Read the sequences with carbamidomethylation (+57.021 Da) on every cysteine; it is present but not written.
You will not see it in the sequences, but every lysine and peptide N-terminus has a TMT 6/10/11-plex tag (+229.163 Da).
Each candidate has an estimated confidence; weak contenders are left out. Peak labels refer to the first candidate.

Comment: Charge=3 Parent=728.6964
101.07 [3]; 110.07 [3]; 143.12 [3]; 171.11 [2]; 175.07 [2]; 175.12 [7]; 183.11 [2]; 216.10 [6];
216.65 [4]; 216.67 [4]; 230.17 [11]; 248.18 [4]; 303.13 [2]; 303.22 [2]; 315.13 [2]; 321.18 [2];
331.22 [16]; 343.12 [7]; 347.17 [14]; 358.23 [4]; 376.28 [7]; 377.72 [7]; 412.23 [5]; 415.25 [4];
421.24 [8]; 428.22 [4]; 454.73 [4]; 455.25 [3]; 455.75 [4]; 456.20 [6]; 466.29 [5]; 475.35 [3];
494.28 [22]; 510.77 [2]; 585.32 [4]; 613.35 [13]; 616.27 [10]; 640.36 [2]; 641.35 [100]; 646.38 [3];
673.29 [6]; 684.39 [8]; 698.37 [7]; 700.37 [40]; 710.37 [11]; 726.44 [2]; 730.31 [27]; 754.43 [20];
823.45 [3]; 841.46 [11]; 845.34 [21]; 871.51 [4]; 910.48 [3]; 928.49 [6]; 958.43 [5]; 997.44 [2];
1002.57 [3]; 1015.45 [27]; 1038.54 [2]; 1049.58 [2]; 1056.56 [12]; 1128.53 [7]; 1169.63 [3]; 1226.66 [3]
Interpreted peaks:
m/z 641.35: b4
m/z 1015.45: y11
m/z 730.31: y8
m/z 845.34: y9
m/z 754.43: b5
m/z 347.17: y3
m/z 613.35: a4
m/z 1056.56: b8
m/z 841.46: b6
m/z 230.17: tag ion
m/z 616.27: y6
m/z 1128.53: y12
m/z 175.12: y1
m/z 216.10: int(SQ)
m/z 673.29: y7
m/z 928.49: b7
m/z 958.43: y10
m/z 415.25: b2
m/z 358.23: b1
m/z 101.07: imm(Q)
m/z 910.48: b7-H2O
m/z 823.45: b6-H2O
m/z 1226.66: b10
m/z 143.12: int(LG-CO)
m/z 1169.63: b9
m/z 175.07: int(SS)
m/z 726.44: a5
m/z 303.13: int(SSQ)
m/z 171.11: int(LG)
m/z 1038.54: b8-H2O
m/z 997.44: y11-H2O
What it could be:
  QGPELSSQLGLDGGPGDGDR 99%
PTMs: only the fixed ones
Error: +0.7 ppm
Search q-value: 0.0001
Protein: Enhancer of mRNA-decapping protein 4 (Edc4, Q3ZAV8)
Neutral mass: 2183.067 Da
Order not shown by the fragments: P3-E4, P15-D17, G18-D19

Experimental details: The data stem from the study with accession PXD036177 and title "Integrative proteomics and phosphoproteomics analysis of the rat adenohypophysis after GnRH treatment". Taxon: Rattus norvegicus. Conditions of this sample: material: adenohypophysis; multiplexed conditions: negative control and GnRH (gonadorelin) treated. The proteins underwent trypsin digestion. Acquisition: HCD on Q Exactive HF.